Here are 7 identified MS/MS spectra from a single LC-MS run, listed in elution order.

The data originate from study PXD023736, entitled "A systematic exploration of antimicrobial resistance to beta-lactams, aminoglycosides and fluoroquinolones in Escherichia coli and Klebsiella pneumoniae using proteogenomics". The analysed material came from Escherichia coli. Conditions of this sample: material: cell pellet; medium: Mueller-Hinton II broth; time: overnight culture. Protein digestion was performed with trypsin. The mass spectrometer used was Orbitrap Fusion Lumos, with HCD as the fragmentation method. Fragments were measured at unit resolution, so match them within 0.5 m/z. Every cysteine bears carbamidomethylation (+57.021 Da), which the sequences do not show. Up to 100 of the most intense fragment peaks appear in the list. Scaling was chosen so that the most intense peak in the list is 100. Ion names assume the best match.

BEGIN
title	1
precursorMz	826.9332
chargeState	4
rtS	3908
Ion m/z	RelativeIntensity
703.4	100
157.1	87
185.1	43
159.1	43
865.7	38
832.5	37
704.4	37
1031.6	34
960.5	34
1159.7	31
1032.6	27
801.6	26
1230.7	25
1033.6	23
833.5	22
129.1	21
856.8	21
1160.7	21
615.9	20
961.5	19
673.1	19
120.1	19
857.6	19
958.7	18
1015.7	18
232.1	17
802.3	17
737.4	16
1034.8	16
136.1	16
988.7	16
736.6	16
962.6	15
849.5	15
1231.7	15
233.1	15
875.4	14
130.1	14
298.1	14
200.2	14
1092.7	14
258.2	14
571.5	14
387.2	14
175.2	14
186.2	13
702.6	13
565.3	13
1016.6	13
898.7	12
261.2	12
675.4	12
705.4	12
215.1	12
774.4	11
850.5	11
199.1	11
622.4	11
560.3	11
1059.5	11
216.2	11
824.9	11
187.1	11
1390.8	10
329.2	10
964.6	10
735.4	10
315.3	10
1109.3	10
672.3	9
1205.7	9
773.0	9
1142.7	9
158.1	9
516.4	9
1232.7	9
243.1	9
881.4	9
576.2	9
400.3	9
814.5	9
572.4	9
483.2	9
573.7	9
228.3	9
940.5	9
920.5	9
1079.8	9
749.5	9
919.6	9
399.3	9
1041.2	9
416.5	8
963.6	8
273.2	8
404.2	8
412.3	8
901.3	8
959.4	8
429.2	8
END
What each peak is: 175.2 [y1 +R], 232.1 [y2 +G], 703.4 [y6], 832.5 [y7 +E], 960.5 [y8 +K], 1031.6 [y9 +A], 516.4 [y9++], 1159.7 [y10 +Q], 1230.7 [y11 +A], 615.9 [y11++], 801.6 [y14++ +EEL], 865.7 [y15++ +Q], 958.7 [y16++ +W], 185.1 [b2 +AL], 399.3 [b4 +LT], 749.5 [b7 +NVH], 919.6 [b9 +GL], 215.1 [y2-NH3], 814.5 [y7-H2O], 1142.7 [y10-NH3], 157.1 [y1-H2O or a2], 1015.7 [y17++ or b10-H2O], 120.1 [immonium F], 159.1 [immonium W], 704.4 [y6 isotope], 833.5 [y7 isotope], 961.5 [y8 isotope], 1032.6 [y9 isotope], 1160.7 [y10 isotope], 1231.7 [y11 isotope]
Call: ALLTNVHGLNLENWQEELAQAKEPFNLGR (confident, 99%)

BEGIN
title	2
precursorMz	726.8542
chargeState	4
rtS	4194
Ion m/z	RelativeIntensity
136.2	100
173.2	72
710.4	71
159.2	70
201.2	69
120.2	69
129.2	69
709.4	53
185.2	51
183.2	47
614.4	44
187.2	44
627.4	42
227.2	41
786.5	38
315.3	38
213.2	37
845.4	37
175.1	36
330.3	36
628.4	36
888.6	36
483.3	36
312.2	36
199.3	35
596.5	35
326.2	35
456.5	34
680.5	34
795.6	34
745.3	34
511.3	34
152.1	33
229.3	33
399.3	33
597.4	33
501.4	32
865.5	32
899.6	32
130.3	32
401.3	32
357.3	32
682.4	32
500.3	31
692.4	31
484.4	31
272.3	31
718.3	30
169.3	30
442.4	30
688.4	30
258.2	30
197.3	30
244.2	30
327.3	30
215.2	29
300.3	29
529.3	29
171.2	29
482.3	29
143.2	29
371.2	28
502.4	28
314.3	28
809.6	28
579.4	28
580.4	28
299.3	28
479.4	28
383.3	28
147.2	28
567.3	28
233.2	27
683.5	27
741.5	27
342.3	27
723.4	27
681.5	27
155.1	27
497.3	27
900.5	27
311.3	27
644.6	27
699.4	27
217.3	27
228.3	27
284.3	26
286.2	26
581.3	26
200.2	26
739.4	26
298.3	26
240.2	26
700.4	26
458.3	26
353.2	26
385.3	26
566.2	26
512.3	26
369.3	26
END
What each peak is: 147.2 [y1 +K], 479.4 [y4 +NFA], 723.4 [y6 +MI], 865.5 [y8 +AA], 680.5 [y14++], 745.3 [y15++ +E], 497.3 [y15+++], 201.2 [b2 +SI], 330.3 [b3 +E], 458.3 [b4 +Q], 529.3 [b5 +A], 129.2 [y1-H2O], 173.2 [a2], 120.2 [immonium F]
Call: SIEQAMLDAGLSAEEASAGAHAAMINFAK (confident, 99%)

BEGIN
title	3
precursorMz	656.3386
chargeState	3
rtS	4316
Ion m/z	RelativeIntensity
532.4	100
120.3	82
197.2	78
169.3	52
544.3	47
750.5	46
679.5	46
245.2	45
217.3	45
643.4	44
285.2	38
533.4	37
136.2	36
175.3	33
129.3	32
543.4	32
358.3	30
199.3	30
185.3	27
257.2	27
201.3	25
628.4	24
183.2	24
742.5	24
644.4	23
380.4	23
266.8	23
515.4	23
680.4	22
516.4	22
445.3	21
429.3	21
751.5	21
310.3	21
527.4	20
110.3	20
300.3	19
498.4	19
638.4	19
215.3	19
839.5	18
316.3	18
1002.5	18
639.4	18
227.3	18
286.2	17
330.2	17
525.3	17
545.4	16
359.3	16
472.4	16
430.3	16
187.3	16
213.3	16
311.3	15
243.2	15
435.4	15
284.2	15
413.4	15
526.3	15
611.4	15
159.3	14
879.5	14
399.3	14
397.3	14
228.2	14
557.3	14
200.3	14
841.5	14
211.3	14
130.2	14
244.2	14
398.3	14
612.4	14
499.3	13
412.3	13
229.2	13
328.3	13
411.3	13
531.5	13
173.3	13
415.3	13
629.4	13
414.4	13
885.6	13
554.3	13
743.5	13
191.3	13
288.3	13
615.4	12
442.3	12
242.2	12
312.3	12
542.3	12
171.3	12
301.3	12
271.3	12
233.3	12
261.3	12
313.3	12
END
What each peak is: 175.3 [y1 +R], 288.3 [y2 +L], 435.4 [y3 +F], 532.4 [y4 +P], 679.5 [y5 +F], 750.5 [y6 +A], 879.5 [y7 +E], 197.2 [b2 +VP], 415.3 [b4 +FA], 544.3 [b5 +E], 643.4 [b6 +V], 742.5 [b7 +V], 271.3 [y2-NH3], 515.4 [y4-NH3], 397.3 [b4-H2O], 169.3 [a2], 316.3 [a3], 120.3 [immonium F], 533.4 [y4 isotope], 545.4 [b5 isotope], 644.4 [b6 isotope], 680.4 [y5 isotope], 743.5 [b7 isotope], 751.5 [y6 isotope]
Call: VPFAEVVSDGSEAFPFLR (confident, 99%)

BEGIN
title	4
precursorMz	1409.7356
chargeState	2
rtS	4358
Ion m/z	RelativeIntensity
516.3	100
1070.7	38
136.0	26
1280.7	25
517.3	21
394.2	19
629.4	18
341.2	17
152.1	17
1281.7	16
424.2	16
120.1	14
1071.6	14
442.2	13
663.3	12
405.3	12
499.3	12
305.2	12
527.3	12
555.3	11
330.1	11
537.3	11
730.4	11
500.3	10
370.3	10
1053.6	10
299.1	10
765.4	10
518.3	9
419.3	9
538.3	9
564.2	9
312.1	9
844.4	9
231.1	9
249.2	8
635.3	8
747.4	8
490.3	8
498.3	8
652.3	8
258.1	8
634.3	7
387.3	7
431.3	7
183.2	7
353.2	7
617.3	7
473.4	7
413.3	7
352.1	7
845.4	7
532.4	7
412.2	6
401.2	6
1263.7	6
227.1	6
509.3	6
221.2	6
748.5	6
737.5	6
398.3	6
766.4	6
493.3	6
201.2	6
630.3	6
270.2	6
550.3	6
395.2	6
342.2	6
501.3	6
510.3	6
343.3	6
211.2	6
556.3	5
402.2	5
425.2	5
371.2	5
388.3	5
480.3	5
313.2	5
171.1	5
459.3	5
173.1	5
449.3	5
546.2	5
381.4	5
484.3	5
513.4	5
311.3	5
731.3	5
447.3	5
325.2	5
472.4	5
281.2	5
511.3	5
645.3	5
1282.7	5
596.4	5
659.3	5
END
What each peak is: 305.2 [y3 +SAK], 419.3 [y4 +N], 516.3 [y5 +P], 629.4 [y6 +L], 730.4 [y7 +T], 844.4 [y8 +N], 1070.7 [y10 +PE], 1280.7 [y12 +PL], 249.2 [b2 +FT], 405.3 [b4 +VG], 201.2 [y2-NH3], 401.2 [y4-H2O], 498.3 [y5-H2O], 499.3 [y5-NH3], 1053.6 [y10-NH3], 1263.7 [y12-NH3], 231.1 [b2-H2O], 330.1 [b3-H2O], 387.3 [b4-H2O], 663.3 [b6-H2O], 221.2 [a2], 490.3 [a5], 136.0 [immonium Y], 517.3 [y5 isotope], 630.3 [y6 isotope], 731.3 [y7 isotope], 1071.6 [y10 isotope], 1281.7 [y12 isotope]
Call: FTVGIYDDVTNLSLPLPENTLPNSAK (probable, 90%)

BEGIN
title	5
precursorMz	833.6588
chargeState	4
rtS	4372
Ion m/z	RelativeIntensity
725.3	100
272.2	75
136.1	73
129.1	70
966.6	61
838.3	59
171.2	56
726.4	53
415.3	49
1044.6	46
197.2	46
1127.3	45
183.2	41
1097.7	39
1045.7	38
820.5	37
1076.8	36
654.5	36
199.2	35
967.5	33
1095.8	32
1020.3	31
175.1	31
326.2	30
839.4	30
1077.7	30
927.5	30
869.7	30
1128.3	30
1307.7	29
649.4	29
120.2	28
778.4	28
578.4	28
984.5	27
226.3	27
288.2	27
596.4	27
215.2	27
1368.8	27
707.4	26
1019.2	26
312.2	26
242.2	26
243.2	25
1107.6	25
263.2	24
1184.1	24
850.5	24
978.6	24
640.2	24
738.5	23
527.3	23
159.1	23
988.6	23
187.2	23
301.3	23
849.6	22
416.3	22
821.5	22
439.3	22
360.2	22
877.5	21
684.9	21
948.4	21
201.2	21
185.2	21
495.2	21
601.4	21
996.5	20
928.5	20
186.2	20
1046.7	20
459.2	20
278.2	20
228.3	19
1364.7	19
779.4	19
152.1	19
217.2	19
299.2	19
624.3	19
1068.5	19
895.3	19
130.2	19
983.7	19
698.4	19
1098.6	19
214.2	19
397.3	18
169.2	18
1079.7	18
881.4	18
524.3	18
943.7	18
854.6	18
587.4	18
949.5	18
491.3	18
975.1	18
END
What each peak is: 278.2 [y2 +MK], 415.3 [y3 +H], 578.4 [y4 +Y], 649.4 [y5 +A], 778.4 [y6 +E], 877.5 [y7 +V], 439.3 [y7++], 978.6 [y8 +T], 1107.6 [y9 +E], 1364.7 [y11 +EK], 869.7 [y14++ +M(+15.99)LI], 983.7 [y16++ +ID], 1076.8 [y18++ +DA], 1127.3 [y19++ +T], 199.2 [b2 +TP], 596.4 [b7], 725.3 [b8 +E], 838.3 [b9 +I], 966.6 [b10 +Q], 1079.7 [b11 +L], 984.5 [b19++], 129.1 [y1-H2O], 397.3 [y3-H2O], 707.4 [b8-H2O], 820.5 [b9-H2O], 171.2 [a2], 1019.2 [y17++ or b28+++], 1368.8 [y23++ or b26-H2O++], 136.1 [immonium Y], 726.4 [b8 isotope], 821.5 [b9-H2O isotope], 839.4 [b9 isotope], 967.5 [b10 isotope]
Call: TPPGAGDEIQLTDAIDM(+15.99)LIEKETVEAYHMK (confident, 99%)

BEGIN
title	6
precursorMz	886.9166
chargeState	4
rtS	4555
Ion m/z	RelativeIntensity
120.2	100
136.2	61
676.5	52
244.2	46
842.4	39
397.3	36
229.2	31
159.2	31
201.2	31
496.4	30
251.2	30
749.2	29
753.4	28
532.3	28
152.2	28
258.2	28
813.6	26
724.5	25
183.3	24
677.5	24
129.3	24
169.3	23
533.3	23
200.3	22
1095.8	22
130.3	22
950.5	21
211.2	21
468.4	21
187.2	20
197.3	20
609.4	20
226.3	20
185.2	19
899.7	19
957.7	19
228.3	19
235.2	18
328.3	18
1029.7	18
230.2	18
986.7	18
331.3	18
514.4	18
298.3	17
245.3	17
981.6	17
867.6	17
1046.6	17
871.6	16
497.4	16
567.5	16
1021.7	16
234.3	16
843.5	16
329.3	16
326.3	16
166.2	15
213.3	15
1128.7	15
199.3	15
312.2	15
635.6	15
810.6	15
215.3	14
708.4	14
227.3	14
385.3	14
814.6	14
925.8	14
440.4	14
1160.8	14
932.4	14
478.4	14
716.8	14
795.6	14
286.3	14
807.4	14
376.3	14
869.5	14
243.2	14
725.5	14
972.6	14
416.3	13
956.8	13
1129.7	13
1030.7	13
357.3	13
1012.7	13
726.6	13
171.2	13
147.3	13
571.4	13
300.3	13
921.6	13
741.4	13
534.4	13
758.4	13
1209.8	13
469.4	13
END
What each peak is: 147.3 [y1 +K], 244.2 [y2 +P], 331.3 [y3 +S], 676.5 [y6 +PFT], 950.5 [y8 +HH], 899.7 [y17++], 1021.7 [y19++ +ED], 1160.8 [y21++ +MF], 258.2 [b2 +WA], 468.4 [b4 +PL], 753.4 [b6 +WV], 981.6 [b8 +ID], 1128.7 [b9 +F], 440.4 [a4], 813.6 [y7 or y15++], 120.2 [immonium F], 159.2 [immonium W], 677.5 [y6 isotope], 1129.7 [b9 isotope]
Call: WAPLWVIDFPMFEDDGEGGLTAM(+15.99)HHPFTSPK (confident, 98%)

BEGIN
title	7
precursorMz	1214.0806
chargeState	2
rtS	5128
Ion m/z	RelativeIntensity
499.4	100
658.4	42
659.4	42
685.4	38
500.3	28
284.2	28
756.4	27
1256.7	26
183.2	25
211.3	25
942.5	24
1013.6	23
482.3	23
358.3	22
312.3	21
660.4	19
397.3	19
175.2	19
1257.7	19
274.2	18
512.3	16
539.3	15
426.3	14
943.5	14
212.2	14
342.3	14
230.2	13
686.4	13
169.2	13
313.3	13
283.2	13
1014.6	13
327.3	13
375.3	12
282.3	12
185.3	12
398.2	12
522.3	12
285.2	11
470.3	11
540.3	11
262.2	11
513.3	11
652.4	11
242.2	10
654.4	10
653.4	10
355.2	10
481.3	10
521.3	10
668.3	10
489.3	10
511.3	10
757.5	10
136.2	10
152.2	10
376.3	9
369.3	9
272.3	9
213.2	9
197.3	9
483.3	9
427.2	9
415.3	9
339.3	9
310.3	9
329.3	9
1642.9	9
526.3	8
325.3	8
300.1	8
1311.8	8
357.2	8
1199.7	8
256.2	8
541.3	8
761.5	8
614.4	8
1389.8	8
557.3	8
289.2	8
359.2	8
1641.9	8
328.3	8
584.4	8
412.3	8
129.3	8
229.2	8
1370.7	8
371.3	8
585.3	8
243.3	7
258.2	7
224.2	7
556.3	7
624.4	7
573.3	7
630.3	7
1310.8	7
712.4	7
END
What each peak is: 175.2 [y1 +R], 499.4 [y4 +PLN], 685.4 [y5 +W], 756.4 [y6 +A], 942.5 [y7 +W], 1013.6 [y8 +A], 1199.7 [y9 +W], 1256.7 [y10 +G], 1641.9 [y14], 230.2 [b2 +DN], 481.3 [y4-H2O], 482.3 [y4-NH3], 300.1 [b3-NH3], 511.3 [b5-H2O], 512.3 [b5-NH3], 483.3 [y4-NH3 isotope], 500.3 [y4 isotope], 686.4 [y5 isotope], 757.5 [y6 isotope], 943.5 [y7 isotope], 1014.6 [y8 isotope], 1257.7 [y10 isotope], 1642.9 [y14 isotope]
Call: DNSDPSGLGNTLGWAWAWPLNR (confident, 99%)